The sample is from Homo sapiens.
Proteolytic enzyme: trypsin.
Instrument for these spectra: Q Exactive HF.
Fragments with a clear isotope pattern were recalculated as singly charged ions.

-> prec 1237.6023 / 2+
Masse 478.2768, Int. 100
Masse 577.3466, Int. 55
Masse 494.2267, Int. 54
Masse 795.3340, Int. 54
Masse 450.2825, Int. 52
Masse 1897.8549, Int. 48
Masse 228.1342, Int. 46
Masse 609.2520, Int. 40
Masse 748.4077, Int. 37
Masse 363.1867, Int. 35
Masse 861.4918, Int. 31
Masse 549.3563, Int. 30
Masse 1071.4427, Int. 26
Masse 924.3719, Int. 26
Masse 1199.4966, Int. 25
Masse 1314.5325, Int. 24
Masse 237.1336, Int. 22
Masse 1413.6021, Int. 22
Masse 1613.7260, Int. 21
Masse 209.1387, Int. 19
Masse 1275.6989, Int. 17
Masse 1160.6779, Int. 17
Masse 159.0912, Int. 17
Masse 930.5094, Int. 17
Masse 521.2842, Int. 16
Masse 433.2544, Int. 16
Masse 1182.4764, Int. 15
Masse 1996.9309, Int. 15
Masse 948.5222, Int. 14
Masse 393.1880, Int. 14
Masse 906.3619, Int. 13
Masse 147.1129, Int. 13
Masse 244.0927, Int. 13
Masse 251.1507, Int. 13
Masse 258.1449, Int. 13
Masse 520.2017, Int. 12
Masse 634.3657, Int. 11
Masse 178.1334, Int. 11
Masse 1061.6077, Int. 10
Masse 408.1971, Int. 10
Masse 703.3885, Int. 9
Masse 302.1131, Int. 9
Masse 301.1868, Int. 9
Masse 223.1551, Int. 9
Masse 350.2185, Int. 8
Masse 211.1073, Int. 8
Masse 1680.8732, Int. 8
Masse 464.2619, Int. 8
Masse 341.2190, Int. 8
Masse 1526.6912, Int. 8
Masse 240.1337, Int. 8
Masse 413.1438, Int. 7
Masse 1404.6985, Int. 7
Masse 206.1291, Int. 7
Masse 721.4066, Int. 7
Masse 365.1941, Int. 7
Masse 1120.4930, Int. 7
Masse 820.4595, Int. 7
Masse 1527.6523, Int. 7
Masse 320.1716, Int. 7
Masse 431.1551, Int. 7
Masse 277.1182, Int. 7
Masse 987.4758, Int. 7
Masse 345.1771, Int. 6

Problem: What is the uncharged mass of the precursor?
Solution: It is 2473.190 Da, since (m/z − 1.00728) × 2 gives that value.

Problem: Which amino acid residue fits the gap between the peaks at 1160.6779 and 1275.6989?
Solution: With a residue mass of 115.0269, aspartate (D) matches the gap of 115.0210.

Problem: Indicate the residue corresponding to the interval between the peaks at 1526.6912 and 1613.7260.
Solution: That is a gap of 87.0348, so it matches serine (S) (residue mass 87.0320).

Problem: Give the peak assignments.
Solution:
* 147.11 = y1+
* 159.09 = imm. W
* 209.14 = int HV-CO
* 211.11 = b2-NH3+
* 223.16 = int IH-CO
* 228.13 = b2+
* 237.13 = int HV
* 244.09 = int DQ
* 251.15 = int IH
* 258.14 = y2-H2O+
* 277.12 = int FE
* 302.11 = int WD
* 341.22 = b3+
* 345.18 = y3-H2O+
* 350.22 = int IHV
* 363.19 = y3+
* 365.19 = int NIH
* 408.20 = int HVGN
* 413.14 = int EWD-H2O
* 431.16 = int EWD
* 450.28 = a4+
* 464.26 = int NIHV
* 478.28 = b4+
* 494.23 = y4+
* 520.20 = int DQFE
* 577.35 = b5+
* 609.25 = y5+
* 634.37 = b6+
* 748.41 = b7+
* 795.33 = y6+
* 861.49 = b8+
* 906.36 = y7-H2O+
* 924.37 = y7+
* 930.51 = b9-H2O+
* 948.52 = b9+
* 1061.61 = b10+
* 1071.44 = y8+
* 1160.68 = b11+
* 1182.48 = y9-NH3+
* 1199.50 = y9+
* 1275.70 = b12+
* 1314.53 = y10+
* 1413.60 = y11+
* 1526.69 = y12+
* 1613.73 = y13+
* 1897.85 = y16+
* 1996.93 = y17+

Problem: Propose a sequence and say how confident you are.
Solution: LNIHVGNISLVDQFEWDMSEK
Posterior probability: 0.99

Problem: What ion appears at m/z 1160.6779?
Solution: Assignment for m/z 1160.6779: b11+, i.e. the first 11 residues (LNIHVGNISLV), charge 1+.

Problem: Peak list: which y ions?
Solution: y1, y3, y4, y5, y6, y7, y8, y9, y10, y11, y12, y13, y16 and y17.

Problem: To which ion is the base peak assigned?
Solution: m/z 478.2768: b4+, the first 4 residues (LNIH), charge 1+.

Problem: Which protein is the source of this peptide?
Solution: SWI/SNF-related matrix-associated actin-dependent regulator of chromatin subfamily B member 1 (SMARCB1, Q12824), residues 266 to 286.